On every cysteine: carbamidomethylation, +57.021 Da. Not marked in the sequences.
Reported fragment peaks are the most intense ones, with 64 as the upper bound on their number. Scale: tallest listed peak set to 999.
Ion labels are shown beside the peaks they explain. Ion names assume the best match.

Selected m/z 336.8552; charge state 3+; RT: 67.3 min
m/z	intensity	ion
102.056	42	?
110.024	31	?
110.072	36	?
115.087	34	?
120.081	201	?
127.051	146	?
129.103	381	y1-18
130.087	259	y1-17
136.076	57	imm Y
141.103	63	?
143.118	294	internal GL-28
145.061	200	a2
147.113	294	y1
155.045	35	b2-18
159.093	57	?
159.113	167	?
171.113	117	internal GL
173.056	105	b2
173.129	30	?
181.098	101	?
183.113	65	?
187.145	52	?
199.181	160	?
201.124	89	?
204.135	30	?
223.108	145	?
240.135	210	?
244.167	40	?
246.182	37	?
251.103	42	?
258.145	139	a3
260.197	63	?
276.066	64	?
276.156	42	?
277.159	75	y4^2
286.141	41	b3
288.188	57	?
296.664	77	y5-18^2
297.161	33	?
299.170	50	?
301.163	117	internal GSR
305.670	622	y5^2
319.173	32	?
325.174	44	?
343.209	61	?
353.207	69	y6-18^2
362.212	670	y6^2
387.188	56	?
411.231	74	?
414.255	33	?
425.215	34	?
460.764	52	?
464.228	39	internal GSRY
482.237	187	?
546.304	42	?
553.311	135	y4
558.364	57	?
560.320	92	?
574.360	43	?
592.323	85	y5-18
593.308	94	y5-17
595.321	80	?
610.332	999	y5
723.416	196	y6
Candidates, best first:
#1 DGLLGSRYK - 99%
Precursor error: +3.7 ppm
Source protein: Hephaestin (HEPH, Q9BQS7)
Protein's organism: Homo sapiens
Precursor neutral mass: 1007.544 Da

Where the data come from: Taxon: Homo sapiens. Digestion protease: trypsin. Method used for fragmentation: HCD.